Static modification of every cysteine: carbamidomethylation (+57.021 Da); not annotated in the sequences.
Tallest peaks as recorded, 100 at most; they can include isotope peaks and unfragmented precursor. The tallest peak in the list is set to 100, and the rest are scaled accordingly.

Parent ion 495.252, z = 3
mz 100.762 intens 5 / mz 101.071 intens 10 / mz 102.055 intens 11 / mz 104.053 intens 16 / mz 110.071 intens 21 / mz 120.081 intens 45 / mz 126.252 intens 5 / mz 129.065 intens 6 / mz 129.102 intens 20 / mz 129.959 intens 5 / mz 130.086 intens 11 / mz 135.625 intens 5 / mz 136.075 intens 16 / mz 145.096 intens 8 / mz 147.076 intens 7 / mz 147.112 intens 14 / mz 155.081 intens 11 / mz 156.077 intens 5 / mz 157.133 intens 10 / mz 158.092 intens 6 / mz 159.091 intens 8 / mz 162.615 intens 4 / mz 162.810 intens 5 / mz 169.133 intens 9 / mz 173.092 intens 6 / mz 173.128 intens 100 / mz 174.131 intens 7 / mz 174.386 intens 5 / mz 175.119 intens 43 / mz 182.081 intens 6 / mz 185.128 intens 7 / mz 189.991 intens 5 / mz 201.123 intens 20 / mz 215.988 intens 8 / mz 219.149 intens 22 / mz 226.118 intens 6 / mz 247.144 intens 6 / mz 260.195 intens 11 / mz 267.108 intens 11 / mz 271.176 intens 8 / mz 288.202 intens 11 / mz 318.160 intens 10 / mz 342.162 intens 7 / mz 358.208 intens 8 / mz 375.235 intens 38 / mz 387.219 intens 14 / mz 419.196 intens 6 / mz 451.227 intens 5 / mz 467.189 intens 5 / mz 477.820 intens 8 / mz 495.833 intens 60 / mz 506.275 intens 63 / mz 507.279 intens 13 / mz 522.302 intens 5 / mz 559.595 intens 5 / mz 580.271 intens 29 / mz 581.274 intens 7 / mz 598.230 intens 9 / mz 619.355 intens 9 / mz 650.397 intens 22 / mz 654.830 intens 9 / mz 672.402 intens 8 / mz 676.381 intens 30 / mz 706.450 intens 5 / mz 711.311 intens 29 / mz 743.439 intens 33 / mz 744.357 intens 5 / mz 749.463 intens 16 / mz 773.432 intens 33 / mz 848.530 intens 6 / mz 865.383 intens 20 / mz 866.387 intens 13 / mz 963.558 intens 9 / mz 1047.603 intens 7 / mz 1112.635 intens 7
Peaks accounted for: 175.12 = y1; 288.20 = y2; 375.24 = y3; 506.28 = y4; 619.36 = y5; 676.38 = y6; 773.43 = y7; 387.22 = y7²⁺; 185.13 = b2; 451.23 = b4; 226.12 = b4²⁺; 580.27 = b5; 711.31 = b6; 865.38 = b8; 158.09 = y1-NH3; 271.18 = y2-NH3; 358.21 = y3-NH3; 157.13 = a2; 155.08 = PG internal; 173.13 = SL-CO internal; 201.12 = SL internal; 267.11 = EH internal; 467.19 = AEHE internal; 102.06 = immonium E; 104.05 = immonium M; 110.07 = immonium H; 174.13 = SL-CO internal 13C; 507.28 = y4 13C; 581.27 = b5 13C; 866.39 = b8 13C
Suggested sequence: IAEHEMPGLMSLR 99%
Elemental formula: C63H106N18O19S2
Monoisotopic mass: 1482.7323 Da
Bonds covered: 10 of 12
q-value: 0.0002
Protein match: Adenosylhomocysteinase (ahcY, P9WGV3)
Species: Mycobacterium tuberculosis
Residues the ladder does not order: I1-A2, E3-H4

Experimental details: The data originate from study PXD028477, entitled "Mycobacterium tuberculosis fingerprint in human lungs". Species in the dataset: Homo sapiens and Mycobacterium tuberculosis H37Rv. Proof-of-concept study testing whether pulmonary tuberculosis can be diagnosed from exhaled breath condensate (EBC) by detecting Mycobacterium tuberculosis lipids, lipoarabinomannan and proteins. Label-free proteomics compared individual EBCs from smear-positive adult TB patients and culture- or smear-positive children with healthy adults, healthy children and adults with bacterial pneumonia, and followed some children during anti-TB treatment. Peptides were generated by digestion with trypsin. Recorded on Q Exactive HF-X.